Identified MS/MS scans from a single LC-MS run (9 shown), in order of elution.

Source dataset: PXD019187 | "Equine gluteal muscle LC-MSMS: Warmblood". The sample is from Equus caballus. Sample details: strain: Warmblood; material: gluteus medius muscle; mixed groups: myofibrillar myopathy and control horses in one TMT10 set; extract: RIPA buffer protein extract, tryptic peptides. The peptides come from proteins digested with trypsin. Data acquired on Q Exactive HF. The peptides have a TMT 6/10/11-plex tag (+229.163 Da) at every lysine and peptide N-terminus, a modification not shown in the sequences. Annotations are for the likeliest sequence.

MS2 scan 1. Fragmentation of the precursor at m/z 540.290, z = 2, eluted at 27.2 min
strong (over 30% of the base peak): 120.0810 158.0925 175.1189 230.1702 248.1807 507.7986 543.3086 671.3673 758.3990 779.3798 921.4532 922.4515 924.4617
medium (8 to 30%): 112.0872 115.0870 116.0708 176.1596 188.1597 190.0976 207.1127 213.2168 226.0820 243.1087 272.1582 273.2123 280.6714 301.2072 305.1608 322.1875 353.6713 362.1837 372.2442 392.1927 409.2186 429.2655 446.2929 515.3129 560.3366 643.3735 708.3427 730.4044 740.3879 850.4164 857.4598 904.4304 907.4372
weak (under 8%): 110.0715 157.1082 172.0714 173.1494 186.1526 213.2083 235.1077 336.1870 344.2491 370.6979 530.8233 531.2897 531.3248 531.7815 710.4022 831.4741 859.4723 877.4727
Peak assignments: imm(R-17) = 112.0872, imm(F) = 120.0810, y1-18 = 157.1082, y1-17 = 158.0925, int GN = 172.0714, y1 = 175.1189, int SF-28 = 207.1127, tag ion = 230.1702, int SF = 235.1077, int NQ = 243.1087, a1 = 273.2123, b1 = 301.2072, y2-17 = 305.1608, y2 = 322.1875, a2 = 344.2491, b2 = 372.2442, y3-17 = 392.1927, y3 = 409.2186, b3 = 429.2655, a4 = 515.3129, prec-18^2 = 531.2897, prec-17^2 = 531.7815, b4 = 543.3086, a5 = 643.3735, b5 = 671.3673, y6 = 708.3427, a6 = 730.4044, b6-18 = 740.3879, b6 = 758.3990, y7 = 779.3798
Top candidate: AAGNQSFR - firm, 99%
Backbone bonds with an ion: 7 of 7

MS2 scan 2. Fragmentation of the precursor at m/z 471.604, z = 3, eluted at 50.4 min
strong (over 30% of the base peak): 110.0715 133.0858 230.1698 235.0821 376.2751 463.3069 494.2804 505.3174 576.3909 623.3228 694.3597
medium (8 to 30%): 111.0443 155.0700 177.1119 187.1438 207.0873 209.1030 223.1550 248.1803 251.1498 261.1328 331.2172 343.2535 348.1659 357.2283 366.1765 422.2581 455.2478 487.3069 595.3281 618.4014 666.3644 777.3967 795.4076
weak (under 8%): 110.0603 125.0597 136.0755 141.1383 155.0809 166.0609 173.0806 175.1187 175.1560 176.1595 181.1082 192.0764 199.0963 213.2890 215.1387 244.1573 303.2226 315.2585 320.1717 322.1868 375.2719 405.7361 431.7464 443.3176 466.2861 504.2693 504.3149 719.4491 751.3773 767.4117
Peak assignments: imm(Y) = 136.0755, int TL-28 = 187.1438, int TL = 215.1387, tag ion = 230.1698, y2-18^2 = 244.1573, a1 = 303.2226, b1 = 331.2172, y1 = 376.2751, a2 = 466.2861, y2-18 = 487.3069, b2 = 494.2804, y2 = 505.3174, a3 = 595.3281, y3 = 618.4014, b3 = 623.3228, a4 = 666.3644, b4 = 694.3597, y4 = 719.4491, a5 = 767.4117, b5-18 = 777.3967, b5 = 795.4076
Top candidate: TYEATLEK - firm, 99%
Backbone bonds with an ion: 7 of 7

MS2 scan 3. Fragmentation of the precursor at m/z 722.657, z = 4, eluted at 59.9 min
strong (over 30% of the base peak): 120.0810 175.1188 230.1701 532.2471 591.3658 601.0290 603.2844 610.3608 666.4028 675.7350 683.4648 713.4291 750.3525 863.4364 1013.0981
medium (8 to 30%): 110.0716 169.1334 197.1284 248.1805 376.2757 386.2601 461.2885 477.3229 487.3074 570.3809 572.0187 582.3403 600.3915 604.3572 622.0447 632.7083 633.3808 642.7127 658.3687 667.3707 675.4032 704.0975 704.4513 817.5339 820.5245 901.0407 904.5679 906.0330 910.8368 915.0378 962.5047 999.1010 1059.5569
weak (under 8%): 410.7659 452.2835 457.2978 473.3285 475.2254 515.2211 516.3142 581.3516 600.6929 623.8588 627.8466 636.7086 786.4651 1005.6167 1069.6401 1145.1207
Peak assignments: imm(F) = 120.0810, int PV-28 = 169.1334, y1 = 175.1188, int PV = 197.1284, tag ion = 230.1701, b2 = 386.2601, y4 = 475.2254, b3 = 487.3074, y5-17 = 515.2211, y5 = 532.2471, b12^3 = 581.3516, b4 = 600.3915, y6 = 603.2844, b13^3 = 610.3608, b14^3 = 642.7127, b15^3 = 675.7350, b16^3 = 713.4291, y7 = 750.3525, y8 = 863.4364, b13-18^2 = 906.0330, b13^2 = 915.0378, y9 = 962.5047, b15^2 = 1013.0981, y10 = 1059.5569, b16^2 = 1069.6401
Top candidate: GVTIPYRPKPSSSPVIFAGGQDR - firm, 99%
Backbone bonds with an ion: 12 of 22
Further peaks fit a co-eluting peptide: VQLLHTQNTSLINTK (3+, m/z 723.43): y1 = 376.2757, b2 = 457.2978, y2 = 477.3229, b3 = 570.3809, y3 = 591.3658, b4 = 683.4648, y4 = 704.4513, y5 = 817.5339, b5 = 820.5245, y6 = 904.5679, y7 = 1005.6167

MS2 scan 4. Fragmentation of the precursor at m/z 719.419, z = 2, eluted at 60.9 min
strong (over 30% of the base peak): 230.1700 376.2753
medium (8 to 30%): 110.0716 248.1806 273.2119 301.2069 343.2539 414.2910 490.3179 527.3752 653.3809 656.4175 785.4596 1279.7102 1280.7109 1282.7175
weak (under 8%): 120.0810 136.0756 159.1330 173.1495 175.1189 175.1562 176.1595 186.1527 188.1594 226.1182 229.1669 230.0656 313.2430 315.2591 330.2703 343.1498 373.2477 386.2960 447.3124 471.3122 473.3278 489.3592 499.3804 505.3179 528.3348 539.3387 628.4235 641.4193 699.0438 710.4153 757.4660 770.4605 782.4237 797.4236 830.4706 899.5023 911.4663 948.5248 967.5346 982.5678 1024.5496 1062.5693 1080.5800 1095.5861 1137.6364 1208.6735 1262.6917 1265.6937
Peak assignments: imm(Y) = 136.0756, tag ion = 230.1700, a1 = 273.2119, b1 = 301.2069, y1 = 376.2753, a2 = 386.2960, b2 = 414.2910, y2 = 490.3179, a3 = 499.3804, b3 = 527.3752, a4 = 628.4235, y3 = 653.3809, b4 = 656.4175, prec-18^2 = 710.4153, a5 = 757.4660, y4 = 782.4237, b5 = 785.4596, y5 = 911.4663, b6 = 948.5248, y6 = 1024.5496, b7 = 1062.5693, y7 = 1137.6364
Top candidate: ALLEEYNK - firm, 99%
Backbone bonds with an ion: 7 of 7

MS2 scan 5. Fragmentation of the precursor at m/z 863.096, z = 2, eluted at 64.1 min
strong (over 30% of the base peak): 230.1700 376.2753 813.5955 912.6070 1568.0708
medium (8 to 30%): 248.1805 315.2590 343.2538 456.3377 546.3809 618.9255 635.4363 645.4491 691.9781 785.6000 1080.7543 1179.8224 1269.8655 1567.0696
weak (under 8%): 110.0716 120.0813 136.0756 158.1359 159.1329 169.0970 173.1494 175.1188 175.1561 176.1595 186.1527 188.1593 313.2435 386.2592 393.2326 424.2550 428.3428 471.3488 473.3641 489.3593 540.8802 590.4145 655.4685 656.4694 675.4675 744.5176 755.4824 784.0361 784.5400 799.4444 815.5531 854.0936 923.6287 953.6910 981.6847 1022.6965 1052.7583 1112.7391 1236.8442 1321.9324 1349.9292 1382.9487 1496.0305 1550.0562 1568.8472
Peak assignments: int PA = 169.0970, tag ion = 230.1700, a1 = 315.2590, b1 = 343.2538, y1 = 376.2753, int PAVVG = 424.2550, a2 = 428.3428, b2 = 456.3377, y2-18 = 471.3488, y2 = 489.3593, b6^2 = 540.8802, y3 = 546.3809, b7^2 = 590.4145, b8^2 = 618.9255, y8^2 = 635.4363, y4 = 645.4491, b9^2 = 675.4675, y9^2 = 691.9781, y5 = 744.5176, a3 = 785.6000, b3 = 813.5955, y6 = 815.5531, prec-18^2 = 854.0936, y7 = 912.6070, a5 = 953.6910, b5 = 981.6847, a6 = 1052.7583, b6 = 1080.7543, b7 = 1179.8224, b8 = 1236.8442, y8 = 1269.8655, a9 = 1321.9324, b9 = 1349.9292, y9 = 1382.9487
Top candidate: LLKPAVVGIK - firm, 99%
Backbone bonds with an ion: 9 of 9

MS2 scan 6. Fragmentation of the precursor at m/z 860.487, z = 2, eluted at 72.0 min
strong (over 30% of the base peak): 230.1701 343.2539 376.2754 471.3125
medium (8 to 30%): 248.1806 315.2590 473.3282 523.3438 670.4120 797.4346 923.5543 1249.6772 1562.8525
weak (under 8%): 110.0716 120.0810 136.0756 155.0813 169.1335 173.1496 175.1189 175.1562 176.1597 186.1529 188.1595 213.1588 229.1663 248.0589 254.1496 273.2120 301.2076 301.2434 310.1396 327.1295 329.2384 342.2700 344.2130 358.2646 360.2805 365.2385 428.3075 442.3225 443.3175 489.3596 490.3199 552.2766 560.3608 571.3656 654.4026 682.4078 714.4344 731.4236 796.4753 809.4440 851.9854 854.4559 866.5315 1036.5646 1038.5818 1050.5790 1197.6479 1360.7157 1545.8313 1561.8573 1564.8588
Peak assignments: imm(F) = 120.0810, int GP = 155.0813, tag ion = 230.1701, int GPV = 254.1496, a1 = 315.2590, int PND = 327.1295, b1 = 343.2539, y1-18 = 358.2646, y1 = 376.2754, a2 = 443.3175, b2 = 471.3125, y2 = 523.3438, y3 = 670.4120, b4 = 682.4078, b5 = 797.4346, prec-17^2 = 851.9854, b6 = 854.4559, y5 = 866.5315, y6 = 923.5543, y7 = 1038.5818, b8 = 1050.5790, b9 = 1197.6479, y9 = 1249.6772, y10-17 = 1360.7157
Top candidate: IQPNDGPVFFK - firm, 99%
Backbone bonds with an ion: 8 of 10

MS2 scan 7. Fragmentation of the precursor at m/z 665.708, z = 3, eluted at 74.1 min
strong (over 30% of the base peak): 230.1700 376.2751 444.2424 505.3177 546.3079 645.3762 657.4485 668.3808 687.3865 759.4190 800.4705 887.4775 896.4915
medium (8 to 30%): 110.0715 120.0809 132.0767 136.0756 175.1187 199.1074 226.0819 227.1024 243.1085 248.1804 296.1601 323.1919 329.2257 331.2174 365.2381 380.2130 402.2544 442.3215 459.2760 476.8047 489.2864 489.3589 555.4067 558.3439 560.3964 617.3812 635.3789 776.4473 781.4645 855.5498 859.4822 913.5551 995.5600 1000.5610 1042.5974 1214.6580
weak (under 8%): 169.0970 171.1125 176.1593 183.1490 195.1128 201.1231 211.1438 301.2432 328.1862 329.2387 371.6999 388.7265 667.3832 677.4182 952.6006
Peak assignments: imm(Y) = 136.0756, tag ion = 230.1700, int NQ = 243.1085, int LVD = 328.1862, b1 = 331.2174, y1 = 376.2751, b2 = 402.2544, b3 = 489.2864, y2 = 505.3177, b4 = 546.3079, a5 = 617.3812, b5 = 645.3762, y3 = 668.3808, b6 = 759.4190, y4 = 781.4645, a7 = 859.4822, b7 = 887.4775, y5 = 896.4915, y6 = 995.5600, b8 = 1000.5610, b10 = 1214.6580
Top candidate: TASGVNQLVDIYEK - firm, 99%
Backbone bonds with an ion: 13 of 13
Further peaks fit a co-eluting peptide: TQVELLEPPTPALK (3+, m/z 665.40): b2 = 459.2760, y2 = 489.3589, b3 = 558.3439, y3 = 560.3964, y4 = 657.4485, b4 = 687.3865, b5 = 800.4705, y6 = 855.5498, b6 = 913.5551, y7 = 952.6006, b7 = 1042.5974

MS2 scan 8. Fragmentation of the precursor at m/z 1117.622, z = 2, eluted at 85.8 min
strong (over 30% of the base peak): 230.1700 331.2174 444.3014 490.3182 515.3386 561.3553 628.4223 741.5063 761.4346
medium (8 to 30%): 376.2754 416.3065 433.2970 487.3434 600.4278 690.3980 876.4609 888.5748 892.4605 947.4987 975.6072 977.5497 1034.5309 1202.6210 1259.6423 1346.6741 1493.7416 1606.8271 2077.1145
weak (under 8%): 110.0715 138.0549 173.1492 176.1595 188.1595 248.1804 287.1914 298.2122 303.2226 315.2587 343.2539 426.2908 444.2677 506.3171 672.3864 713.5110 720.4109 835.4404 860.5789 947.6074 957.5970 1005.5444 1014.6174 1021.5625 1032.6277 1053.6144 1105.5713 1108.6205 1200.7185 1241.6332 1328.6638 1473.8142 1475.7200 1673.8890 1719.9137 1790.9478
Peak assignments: tag ion = 230.1700, int LAL = 298.2122, a1 = 303.2226, b1 = 331.2174, y1 = 376.2754, a2 = 416.3065, b2-18 = 426.2908, y2 = 433.2970, b2 = 444.3014, a3 = 487.3434, y3 = 490.3182, b3 = 515.3386, y4 = 561.3553, a4 = 600.4278, b4 = 628.4223, y5-18 = 672.3864, y5 = 690.3980, a5 = 713.5110, b5 = 741.5063, y6 = 761.4346, a6 = 860.5789, y7 = 876.4609, b6 = 888.5748, y8 = 947.4987, a7 = 947.6074, b7-18 = 957.5970, b7 = 975.6072, b8-18 = 1014.6174, b8 = 1032.6277, y9 = 1034.5309, y10 = 1105.5713, prec-18^2 = 1108.6205, b10 = 1200.7185, y11 = 1202.6210, y12-18 = 1241.6332, y12 = 1259.6423, y13-18 = 1328.6638, y13 = 1346.6741, b13 = 1473.8142, y14-18 = 1475.7200, y14 = 1493.7416, y15 = 1606.8271, b15 = 1673.8890, y16 = 1719.9137, y17 = 1790.9478
Top candidate: TLALLFSGPASADAEAGGK - firm, 99%
Backbone bonds with an ion: 18 of 18

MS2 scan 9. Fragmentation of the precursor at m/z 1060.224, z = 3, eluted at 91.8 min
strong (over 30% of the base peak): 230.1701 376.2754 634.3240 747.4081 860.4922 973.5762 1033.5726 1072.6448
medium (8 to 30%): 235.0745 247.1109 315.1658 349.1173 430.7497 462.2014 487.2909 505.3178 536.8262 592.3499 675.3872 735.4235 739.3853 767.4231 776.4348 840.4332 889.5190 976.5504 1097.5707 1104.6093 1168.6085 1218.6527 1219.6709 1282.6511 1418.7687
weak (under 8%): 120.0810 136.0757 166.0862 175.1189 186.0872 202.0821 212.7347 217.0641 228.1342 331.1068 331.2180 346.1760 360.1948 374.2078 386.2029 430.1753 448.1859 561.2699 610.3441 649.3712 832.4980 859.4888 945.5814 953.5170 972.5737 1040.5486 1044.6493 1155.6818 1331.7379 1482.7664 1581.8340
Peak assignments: imm(Y) = 136.0757, int NA = 186.0872, int SN = 202.0821, int M(ox)S-18 = 217.0641, int NL = 228.1342, tag ion = 230.1701, int M(ox)S = 235.0745, int VM(ox) = 247.1109, int SNL = 315.1658, int M(ox)SN-18 = 331.1068, b1 = 331.2180, int M(ox)SN = 349.1173, int LVM(ox) = 360.1948, y1 = 376.2754, int SLNA = 386.2029, int VM(ox)SN = 448.1859, int M(ox)SNL = 462.2014, y2 = 505.3178, y3 = 592.3499, b4 = 634.3240, y4-64 = 675.3872, y4 = 739.3853, b5 = 747.4081, y5-64 = 776.4348, a6 = 832.4980, y5 = 840.4332, b6 = 860.4922, y6-64 = 889.5190, a7 = 945.5814, y6 = 953.5170, b7 = 973.5762, y7-64 = 976.5504, y8-64 = 1033.5726, y7 = 1040.5486, a8 = 1044.6493, b8 = 1072.6448, y8 = 1097.5707, y9-64 = 1104.6093, b9-64 = 1155.6818, y9 = 1168.6085, y10-64 = 1218.6527, b9 = 1219.6709, y10 = 1282.6511, y11-64 = 1331.7379, y12-64 = 1418.7687, y12 = 1482.7664, y13-64 = 1581.8340
Top candidate: TTSDLLLVM(ox)SNLYSLNAGSLTM(ox)SEK - firm, 99%
Backbone bonds with an ion: 18 of 24